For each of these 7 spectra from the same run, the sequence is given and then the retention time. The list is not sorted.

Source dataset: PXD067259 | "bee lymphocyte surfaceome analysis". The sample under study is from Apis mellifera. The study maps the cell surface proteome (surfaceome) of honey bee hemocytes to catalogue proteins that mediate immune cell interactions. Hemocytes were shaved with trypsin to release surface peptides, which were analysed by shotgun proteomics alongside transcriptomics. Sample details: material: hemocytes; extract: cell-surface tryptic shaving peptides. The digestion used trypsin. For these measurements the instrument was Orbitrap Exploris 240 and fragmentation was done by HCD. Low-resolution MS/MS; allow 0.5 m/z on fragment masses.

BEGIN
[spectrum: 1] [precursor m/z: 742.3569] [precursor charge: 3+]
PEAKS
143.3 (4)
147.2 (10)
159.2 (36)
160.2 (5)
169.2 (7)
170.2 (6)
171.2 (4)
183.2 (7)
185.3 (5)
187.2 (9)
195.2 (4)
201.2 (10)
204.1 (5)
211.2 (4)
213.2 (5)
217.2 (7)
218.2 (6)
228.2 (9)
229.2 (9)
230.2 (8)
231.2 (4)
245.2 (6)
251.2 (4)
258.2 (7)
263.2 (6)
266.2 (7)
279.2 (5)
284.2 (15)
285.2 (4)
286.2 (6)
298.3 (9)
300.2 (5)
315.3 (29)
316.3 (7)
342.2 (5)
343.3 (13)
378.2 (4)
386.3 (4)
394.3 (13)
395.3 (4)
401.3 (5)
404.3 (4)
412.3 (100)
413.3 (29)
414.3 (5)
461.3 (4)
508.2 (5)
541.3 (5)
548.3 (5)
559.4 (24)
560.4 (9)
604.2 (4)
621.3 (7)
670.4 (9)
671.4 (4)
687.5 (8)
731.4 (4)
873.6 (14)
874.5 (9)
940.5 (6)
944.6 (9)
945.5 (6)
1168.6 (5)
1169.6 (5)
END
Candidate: LNDYDFDGIDLAWQFPPAK
Estimated probability: 0.99
Peak annotations: y1 (147.2) | y3 (315.3) | y4 (412.3) | y5 (559.4) | y6 (687.5) | y7 (873.6) | y8 (944.6) | b2 (228.2) | b3 (343.3) | b5 (621.3) | b8 (940.5) | b10 (1168.6) | y2-NH3 (201.2) | y3-NH3 (298.3) | y4-H2O (394.3) | y6-NH3 (670.4) | b2-NH3 (211.2) | immonium W (159.2) | y4+i (413.3) | y5+i (560.4) | y6-NH3+i (671.4) | y7+i (874.5) | y8+i (945.5) | b10+i (1169.6)
Eluted at 50.0 min

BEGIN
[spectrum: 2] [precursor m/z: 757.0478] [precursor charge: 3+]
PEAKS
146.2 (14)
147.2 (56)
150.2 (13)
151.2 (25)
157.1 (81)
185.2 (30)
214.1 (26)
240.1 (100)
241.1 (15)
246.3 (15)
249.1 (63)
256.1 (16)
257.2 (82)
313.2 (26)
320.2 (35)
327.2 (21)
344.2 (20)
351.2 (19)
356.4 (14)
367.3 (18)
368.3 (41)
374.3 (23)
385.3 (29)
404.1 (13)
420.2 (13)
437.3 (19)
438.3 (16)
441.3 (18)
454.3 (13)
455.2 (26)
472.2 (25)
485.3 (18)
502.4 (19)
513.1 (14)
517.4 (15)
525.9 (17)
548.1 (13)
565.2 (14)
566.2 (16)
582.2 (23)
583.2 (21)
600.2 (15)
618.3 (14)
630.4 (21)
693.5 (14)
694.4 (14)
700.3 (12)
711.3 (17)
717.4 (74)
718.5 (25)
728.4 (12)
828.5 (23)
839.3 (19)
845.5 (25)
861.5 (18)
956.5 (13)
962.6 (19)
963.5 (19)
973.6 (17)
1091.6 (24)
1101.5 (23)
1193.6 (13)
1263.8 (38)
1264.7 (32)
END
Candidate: AIQQQSQQQQQQQSQQQVK
Estimated probability: 0.99
Peak annotations: y1 (147.2) | y2 (246.3) | y3 (374.3) | y4 (502.4) | y5 (630.4) | y6 (717.4) | y7 (845.5) | y8 (973.6) | y9 (1101.5) | b2 (185.2) | b3 (313.2) | b4 (441.3) | y8-NH3 (956.5) | a2 (157.1) | y6+i (718.5)
Eluted at 7.4 min

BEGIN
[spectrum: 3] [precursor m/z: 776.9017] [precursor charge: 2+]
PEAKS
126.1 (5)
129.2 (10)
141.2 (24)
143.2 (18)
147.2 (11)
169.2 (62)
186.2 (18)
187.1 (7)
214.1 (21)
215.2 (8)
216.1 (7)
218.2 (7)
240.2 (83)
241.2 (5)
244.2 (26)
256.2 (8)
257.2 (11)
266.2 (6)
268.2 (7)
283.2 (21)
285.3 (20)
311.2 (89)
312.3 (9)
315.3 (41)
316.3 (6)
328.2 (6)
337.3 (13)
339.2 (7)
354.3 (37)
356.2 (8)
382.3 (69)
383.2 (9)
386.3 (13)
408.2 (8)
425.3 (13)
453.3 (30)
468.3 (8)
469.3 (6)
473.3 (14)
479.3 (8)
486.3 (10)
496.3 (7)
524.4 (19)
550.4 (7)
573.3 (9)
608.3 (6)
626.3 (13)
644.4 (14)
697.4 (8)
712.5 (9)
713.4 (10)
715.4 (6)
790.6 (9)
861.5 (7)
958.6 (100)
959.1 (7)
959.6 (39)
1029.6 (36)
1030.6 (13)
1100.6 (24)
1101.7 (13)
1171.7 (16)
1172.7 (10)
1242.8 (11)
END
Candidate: AAAPAAAAPASTESAPAK
Estimated probability: 0.99
Peak annotations: y1 (147.2) | y2 (218.2) | y3 (315.3) | y4 (386.3) | y5 (473.3) | y8 (790.6) | y9 (861.5) | y10 (958.6) | y11 (1029.6) | y12 (1100.6) | y13 (1171.7) | y14 (1242.8) | b2 (143.2) | b3 (214.1) | b4 (311.2) | b5 (382.3) | b6 (453.3) | b7 (524.4) | y1-H2O (129.2) | b2-NH3 (126.1) | a3 (186.2) | a4 (283.2) | a5 (354.3) | a6 (425.3) | a7 (496.3) | b5+i (383.2) | y11+i (1030.6) | y12+i (1101.7) | y13+i (1172.7)
Eluted at 10.5 min

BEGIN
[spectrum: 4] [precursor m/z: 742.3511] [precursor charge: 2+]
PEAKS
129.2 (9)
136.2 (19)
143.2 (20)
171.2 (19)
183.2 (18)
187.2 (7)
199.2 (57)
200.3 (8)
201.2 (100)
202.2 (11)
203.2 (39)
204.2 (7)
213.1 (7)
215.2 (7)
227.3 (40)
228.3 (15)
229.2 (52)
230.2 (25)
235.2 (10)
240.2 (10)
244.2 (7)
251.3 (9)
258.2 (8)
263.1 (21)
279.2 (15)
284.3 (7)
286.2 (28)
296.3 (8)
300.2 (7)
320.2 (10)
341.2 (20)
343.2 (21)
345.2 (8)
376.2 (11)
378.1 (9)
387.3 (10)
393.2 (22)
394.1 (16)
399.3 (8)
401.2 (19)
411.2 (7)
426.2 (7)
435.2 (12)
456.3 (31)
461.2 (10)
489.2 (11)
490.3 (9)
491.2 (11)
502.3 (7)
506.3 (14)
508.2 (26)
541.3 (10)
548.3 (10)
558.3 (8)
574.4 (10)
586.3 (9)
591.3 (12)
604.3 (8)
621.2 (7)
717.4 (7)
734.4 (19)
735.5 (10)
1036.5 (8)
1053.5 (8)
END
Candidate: LLNDYDFDGIDLA
Estimated probability: 0.99
Peak annotations: y2 (203.2) | b2 (227.3) | b3 (341.2) | b4 (456.3) | b6 (734.4) | b9 (1053.5) | y3-H2O (300.2) | b6-NH3 (717.4) | b9-NH3 (1036.5) | a2 (199.2) | a5 (591.3) | immonium Y (136.2) | b6+i (735.5)
Eluted at 48.5 min

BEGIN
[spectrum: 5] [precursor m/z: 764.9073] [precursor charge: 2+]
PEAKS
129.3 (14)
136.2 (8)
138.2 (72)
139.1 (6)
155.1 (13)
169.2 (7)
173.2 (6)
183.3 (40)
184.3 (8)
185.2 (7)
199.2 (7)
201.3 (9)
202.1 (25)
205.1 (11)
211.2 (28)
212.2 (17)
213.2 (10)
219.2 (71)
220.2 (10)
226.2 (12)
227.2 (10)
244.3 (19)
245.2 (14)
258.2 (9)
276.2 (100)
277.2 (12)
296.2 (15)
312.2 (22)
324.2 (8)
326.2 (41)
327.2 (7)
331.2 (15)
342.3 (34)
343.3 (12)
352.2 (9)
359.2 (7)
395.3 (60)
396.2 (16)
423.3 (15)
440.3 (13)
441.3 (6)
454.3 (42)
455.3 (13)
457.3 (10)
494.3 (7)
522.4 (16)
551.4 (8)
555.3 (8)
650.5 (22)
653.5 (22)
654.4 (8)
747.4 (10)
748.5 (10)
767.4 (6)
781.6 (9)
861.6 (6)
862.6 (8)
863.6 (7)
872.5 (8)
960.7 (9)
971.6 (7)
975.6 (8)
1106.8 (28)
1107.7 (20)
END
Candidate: AM[Oxidation]GFPLDKPVDPLL
Estimated probability: 0.99
Peak annotations: y2 (245.2) | y3 (342.3) | y4 (457.3) | y6 (653.5) | y7 (781.6) | y10 (1106.8) | b2 (219.2) | b3 (276.2) | b4 (423.3) | b7 (748.5) | y3-H2O (324.2) | b3-H2O (258.2) | a4 (395.3) | y6+i (654.4) | y10+i (1107.7)
Eluted at 46.2 min

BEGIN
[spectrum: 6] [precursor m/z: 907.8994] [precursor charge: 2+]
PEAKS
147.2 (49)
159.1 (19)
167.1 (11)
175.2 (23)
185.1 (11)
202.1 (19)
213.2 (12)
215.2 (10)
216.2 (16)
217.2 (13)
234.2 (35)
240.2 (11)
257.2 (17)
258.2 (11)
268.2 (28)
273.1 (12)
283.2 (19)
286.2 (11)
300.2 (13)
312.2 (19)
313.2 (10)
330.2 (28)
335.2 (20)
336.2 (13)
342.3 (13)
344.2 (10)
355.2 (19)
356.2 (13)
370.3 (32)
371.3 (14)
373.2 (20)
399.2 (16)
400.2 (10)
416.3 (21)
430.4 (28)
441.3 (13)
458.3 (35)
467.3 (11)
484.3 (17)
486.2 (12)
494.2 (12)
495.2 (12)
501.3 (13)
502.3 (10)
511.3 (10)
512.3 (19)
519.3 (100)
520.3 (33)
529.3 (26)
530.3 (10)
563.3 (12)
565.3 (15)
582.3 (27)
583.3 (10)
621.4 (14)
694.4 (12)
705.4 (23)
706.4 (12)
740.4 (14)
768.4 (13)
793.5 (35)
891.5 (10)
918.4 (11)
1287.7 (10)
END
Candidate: NSQQAPGQSPDWPSTSQ
Estimated probability: 0.99
Peak annotations: y1 (147.2) | y2 (234.2) | y3 (335.2) | y5 (519.3) | y6 (705.4) | b2 (202.1) | b3 (330.2) | b4 (458.3) | b5 (529.3) | b2-NH3 (185.1) | b3-H2O (312.2) | b4-NH3 (441.3) | b5-H2O (511.3) | b5-NH3 (512.3) | b8-H2O (793.5) | a5 or y5-H2O (501.3) | immonium W (159.1) | y5+i (520.3) | b5+i (530.3) | y6+i (706.4)
Eluted at 18.5 min

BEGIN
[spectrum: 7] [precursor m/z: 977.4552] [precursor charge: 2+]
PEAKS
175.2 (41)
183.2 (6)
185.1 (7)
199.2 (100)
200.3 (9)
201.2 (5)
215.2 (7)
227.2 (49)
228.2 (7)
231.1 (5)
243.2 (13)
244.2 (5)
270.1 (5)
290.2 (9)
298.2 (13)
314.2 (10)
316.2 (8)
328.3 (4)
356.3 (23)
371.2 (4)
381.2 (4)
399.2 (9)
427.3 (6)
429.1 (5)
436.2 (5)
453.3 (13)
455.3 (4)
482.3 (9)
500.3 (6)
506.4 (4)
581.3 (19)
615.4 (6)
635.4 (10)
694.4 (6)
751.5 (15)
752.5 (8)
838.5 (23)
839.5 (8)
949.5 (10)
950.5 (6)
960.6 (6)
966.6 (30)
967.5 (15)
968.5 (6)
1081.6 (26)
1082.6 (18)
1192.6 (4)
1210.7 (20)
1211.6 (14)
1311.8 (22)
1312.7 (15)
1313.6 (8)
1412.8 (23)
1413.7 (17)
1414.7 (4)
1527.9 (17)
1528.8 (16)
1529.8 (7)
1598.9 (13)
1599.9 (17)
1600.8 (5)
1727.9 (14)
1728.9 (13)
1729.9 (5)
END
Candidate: IIEADTTEDQSGLQYDR
Estimated probability: 0.99
Peak annotations: y1 (175.2) | y2 (290.2) | y3 (453.3) | y4 (581.3) | y5 (694.4) | y6 (751.5) | y7 (838.5) | y8 (966.6) | y9 (1081.6) | y10 (1210.7) | y11 (1311.8) | y12 (1412.8) | y13 (1527.9) | y14 (1598.9) | y15 (1727.9) | b2 (227.2) | b3 (356.3) | b4 (427.3) | y3-NH3 (436.2) | y8-NH3 (949.5) | y10-H2O (1192.6) | a2 (199.2) | a3 (328.3) | a6 (615.4) | a9 (960.6) | y6+i (752.5) | y7+i (839.5) | y8-NH3+i (950.5) | y8+i (967.5) | y9+i (1082.6) | y10+i (1211.6) | y11+i (1312.7) | y12+i (1413.7) | y13+i (1528.8) | y15+i (1728.9)
Eluted at 20.5 min